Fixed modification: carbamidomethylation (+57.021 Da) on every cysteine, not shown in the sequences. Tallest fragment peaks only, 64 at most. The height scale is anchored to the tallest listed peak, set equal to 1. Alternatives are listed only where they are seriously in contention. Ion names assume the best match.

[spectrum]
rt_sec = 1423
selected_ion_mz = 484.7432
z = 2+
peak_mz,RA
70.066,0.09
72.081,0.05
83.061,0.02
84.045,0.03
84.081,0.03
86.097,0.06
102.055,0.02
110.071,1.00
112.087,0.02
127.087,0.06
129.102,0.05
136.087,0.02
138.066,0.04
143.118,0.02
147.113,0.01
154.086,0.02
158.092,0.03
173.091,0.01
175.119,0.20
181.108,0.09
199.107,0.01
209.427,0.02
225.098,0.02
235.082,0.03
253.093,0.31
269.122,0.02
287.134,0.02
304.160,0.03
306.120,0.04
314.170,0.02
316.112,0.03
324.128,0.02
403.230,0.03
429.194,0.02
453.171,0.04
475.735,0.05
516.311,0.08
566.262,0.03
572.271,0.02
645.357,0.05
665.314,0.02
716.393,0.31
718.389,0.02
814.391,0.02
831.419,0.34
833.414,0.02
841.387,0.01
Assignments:
175.12  y1+ +R
304.16  y2+ +E
403.23  y3+ +V
516.31  y4+ +L
645.36  y5+ +E
716.39  y6+ +A
831.42  y7+ +D
253.09  b2+ +HD
324.13  b3+ +A
453.17  b4+ +E
566.26  b5+ +L
158.09  y1-NH3+
287.13  y2-NH3+
814.39  y7-NH3+
235.08  b2-H2O+
306.12  b3-H2O+
225.10  a2+
475.74  prec-H2O++
314.17  int. AEL
316.11  int. DAE
72.08  immonium V
84.05  immonium E-H2O
86.10  immonium L/I
102.06  immonium E
110.07  immonium H
112.09  immonium R-NH3
Top hit: HDAELVER
ID confidence: high, 99%
Mods: none; Theoretical neutral mass: 967.4723 Da; Mass error: -0.5 ppm; Intensity explained: 82%; Bonds covered: 7 of 7; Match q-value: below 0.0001; Source protein: DUF3097 domain-containing protein (RAM_23755, A0A9R0NYX1); Species: Amycolatopsis mediterranei; Residues the ladder does not order: none

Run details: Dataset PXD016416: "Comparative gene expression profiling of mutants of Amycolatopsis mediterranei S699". The sample was sourced from Amycolatopsis mediterranei S699. The digest was prepared with trypsin. Measurements were performed with Q Exactive as the instrument.